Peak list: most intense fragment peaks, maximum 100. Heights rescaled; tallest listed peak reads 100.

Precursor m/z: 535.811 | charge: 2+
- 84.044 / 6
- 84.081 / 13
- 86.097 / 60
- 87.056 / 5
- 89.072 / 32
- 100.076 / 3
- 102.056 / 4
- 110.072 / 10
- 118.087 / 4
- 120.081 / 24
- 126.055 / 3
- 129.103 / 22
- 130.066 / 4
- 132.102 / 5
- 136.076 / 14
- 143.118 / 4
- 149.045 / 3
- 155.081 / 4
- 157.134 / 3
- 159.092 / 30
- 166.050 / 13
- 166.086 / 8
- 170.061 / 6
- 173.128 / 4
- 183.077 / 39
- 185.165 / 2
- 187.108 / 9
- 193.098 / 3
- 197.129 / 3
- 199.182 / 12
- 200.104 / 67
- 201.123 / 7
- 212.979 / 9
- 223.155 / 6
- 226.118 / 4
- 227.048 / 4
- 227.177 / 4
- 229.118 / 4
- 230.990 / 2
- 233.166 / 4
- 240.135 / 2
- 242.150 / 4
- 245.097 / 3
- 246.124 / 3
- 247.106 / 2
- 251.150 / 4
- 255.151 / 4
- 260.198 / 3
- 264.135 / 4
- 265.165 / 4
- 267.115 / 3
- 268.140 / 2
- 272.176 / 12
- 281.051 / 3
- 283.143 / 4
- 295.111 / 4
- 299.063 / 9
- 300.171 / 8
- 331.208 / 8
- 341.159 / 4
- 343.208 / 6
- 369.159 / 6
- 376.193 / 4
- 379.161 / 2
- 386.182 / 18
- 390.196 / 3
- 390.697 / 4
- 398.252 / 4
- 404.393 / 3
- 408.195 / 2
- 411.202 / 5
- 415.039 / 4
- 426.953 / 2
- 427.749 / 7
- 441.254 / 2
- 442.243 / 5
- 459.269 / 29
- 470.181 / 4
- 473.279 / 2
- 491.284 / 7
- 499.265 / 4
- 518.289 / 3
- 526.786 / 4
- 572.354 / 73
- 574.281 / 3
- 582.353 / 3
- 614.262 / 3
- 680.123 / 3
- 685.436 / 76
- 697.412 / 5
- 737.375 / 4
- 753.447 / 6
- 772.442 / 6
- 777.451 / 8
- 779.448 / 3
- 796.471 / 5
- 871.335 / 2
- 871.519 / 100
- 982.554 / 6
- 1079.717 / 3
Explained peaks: y7 871.519, y6 685.436, y5 572.354, b2 200.104, L/I immonium 86.097, b2-NH3 183.077, W immonium 159.092, y4 459.269, b3 386.182, WL-CO internal 272.176, LI-CO internal 199.182, y3 331.208, WL internal 300.171, y7-NH3 2+ 427.749, y8-NH3 982.554, Q-NH3 immonium 84.044, b3-NH3 369.159, y4-NH3 442.243, b4 499.265, y1 118.087, IQ internal 242.150, IQR internal 398.252, LI internal 227.177, y1-H2O 100.076
Shortlist:
1) AQWLIQRGV: 99%
Mods: none | Chemical formula: C49H79N15O12 | Backbone bonds with an ion: 6 of 8 | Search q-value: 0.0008 | Protein match: Fatty acid synthase (FASN, P49327) | Residues the ladder does not order: A1-Q2, R7-G8

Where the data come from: Species of origin: Homo sapiens. Sample conditions: extract: MHC class I immunoprecipitated peptides. Sample preparation did not include digestion with a protease. MS instrument: orbitrap.